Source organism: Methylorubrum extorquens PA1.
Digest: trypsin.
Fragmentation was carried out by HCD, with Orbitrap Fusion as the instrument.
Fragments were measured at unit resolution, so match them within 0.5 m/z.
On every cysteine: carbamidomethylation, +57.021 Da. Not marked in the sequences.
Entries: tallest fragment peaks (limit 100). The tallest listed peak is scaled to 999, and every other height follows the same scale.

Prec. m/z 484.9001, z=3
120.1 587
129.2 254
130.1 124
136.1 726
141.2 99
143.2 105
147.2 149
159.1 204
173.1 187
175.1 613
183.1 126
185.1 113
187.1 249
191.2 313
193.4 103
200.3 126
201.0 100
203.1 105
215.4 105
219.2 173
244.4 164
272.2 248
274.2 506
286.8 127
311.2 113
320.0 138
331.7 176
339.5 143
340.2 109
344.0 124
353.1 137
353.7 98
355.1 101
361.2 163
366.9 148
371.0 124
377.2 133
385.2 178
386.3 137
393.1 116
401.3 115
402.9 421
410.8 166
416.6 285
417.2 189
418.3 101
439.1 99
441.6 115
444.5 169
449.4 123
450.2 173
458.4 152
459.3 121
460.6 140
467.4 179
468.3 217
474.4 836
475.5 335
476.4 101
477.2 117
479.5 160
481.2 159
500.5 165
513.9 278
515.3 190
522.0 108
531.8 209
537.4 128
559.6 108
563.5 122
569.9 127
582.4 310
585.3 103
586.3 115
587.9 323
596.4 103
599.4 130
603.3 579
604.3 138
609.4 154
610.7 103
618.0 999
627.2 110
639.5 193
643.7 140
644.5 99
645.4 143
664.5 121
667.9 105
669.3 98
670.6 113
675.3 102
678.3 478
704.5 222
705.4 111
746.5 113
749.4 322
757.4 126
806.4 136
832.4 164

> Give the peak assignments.
imm Y 136.1 | imm W 159.1 | y1+ 175.1 | b2-H2O+ 203.1 | y2+ 274.2 | b3+ 377.2 | y4+ 474.4 | y4+ isotope 475.5 | y5-NH3+ 586.3 | y5+ 603.3 | y5+ isotope 604.3 | y11++ 645.4 | b5+ 678.3 | y6+ 704.5 | y6+ isotope 705.4 | b6+ 749.4

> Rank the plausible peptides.
YGRWDATEAEVR
Probability: 99%

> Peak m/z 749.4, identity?
m/z 749.4: b6+, the first 6 residues (YGRWDA), charge 1+.